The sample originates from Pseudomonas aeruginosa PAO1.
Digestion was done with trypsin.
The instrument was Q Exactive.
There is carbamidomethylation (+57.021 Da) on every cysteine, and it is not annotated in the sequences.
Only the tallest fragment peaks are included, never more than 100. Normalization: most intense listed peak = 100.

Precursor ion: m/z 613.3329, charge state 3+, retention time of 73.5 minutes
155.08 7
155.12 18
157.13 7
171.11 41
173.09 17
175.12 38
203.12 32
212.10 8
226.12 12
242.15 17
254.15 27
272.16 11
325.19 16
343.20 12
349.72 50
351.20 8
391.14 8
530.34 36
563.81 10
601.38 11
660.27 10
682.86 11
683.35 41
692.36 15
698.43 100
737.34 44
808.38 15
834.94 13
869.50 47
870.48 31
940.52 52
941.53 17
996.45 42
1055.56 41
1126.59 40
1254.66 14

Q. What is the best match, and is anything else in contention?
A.
1. VATALQQADAGNPANLKR, probability 99%

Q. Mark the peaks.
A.
ion	m/z
internal AT-H2O	155.08
b2	171.11
internal AT	173.09
y1	175.12
internal NP	212.10
internal LQ	242.15
b3-H2O	254.15
b3	272.16
b4-H2O	325.19
b4	343.20
y6^2	349.72
y4	530.34
y11^2	563.81
y5	601.38
y13-H2O^2	682.86
y13-NH3^2	683.35
y6	698.43
y8	869.50
y9	940.52
y10	1055.56
y11	1126.59
y12	1254.66